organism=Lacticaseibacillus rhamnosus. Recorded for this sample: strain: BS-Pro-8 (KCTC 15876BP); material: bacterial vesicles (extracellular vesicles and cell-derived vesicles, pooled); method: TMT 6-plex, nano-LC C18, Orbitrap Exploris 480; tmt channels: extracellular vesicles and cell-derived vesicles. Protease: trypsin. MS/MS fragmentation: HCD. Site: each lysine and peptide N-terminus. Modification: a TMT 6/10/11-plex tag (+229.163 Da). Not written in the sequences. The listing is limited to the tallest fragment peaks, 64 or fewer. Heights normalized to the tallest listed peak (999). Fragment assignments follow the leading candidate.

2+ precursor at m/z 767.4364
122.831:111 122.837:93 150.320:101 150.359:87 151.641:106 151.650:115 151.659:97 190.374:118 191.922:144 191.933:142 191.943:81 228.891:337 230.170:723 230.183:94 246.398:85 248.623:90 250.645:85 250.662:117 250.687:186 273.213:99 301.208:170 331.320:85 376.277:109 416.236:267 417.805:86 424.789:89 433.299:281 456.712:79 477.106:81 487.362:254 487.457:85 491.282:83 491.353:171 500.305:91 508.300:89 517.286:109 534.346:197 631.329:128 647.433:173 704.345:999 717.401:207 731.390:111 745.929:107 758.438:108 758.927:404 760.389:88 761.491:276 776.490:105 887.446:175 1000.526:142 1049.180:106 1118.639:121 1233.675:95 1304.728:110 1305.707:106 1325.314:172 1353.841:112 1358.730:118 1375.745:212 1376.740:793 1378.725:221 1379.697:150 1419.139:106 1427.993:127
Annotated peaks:
376.277  y1
433.299  y2
534.346  y3
647.433  y4
1118.639  y8
1233.675  y9
301.208  b1
416.236  b2
517.286  b3
631.329  b4
887.446  b6
1000.526  b7
273.213  a1
758.438  prec-H2O++
758.927  prec-NH3++
230.170  whole tag
Assignment: ADTNQQLTGK
Probability correct: 99%
Calculated mass: 1532.8564 Da
Mass error: +1.2 ppm
Share of listed intensity explained: 30%
Bonds covered: 8 of 9
Precursor neutral mass: 1532.858 Da
Stretches of unproven order: none